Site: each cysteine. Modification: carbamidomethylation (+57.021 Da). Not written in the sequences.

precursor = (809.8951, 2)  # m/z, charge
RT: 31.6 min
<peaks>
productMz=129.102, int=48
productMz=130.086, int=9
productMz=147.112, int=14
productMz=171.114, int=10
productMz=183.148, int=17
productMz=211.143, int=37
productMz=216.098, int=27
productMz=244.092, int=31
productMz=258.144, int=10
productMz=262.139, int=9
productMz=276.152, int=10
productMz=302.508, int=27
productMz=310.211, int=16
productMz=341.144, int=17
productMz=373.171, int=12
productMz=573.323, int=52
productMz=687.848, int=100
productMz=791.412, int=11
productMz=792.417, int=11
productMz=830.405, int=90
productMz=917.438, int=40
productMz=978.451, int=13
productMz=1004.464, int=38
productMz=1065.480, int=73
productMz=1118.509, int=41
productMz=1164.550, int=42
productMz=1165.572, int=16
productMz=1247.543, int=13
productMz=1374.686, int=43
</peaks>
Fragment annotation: 147.112 (y1), 830.405 (y8), 917.438 (y9), 1004.464 (y10), 211.143 (b2), 129.102 (y1-H2O), 130.086 (y1-NH3), 183.148 (a2)
Best match: LPEKM(+15.99)SSGM(+15.99)DPVPAK
Est. probability: 90%
PTMs: oxidation on M5 and oxidation on M9 | Formula: C68H115N17O24S2 | Calculated mass: 1617.7742 Da | Precursor error: +0.9 ppm | Observed mass: 1617.776 Da | Order taken from the database: L1-P2, E3-M5, G8-A14

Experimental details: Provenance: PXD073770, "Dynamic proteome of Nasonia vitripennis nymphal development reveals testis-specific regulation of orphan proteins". Sampled organism(s): Nasonia vitripennis. Digestion protease: trypsin. Acquisition instrument: Q Exactive HF.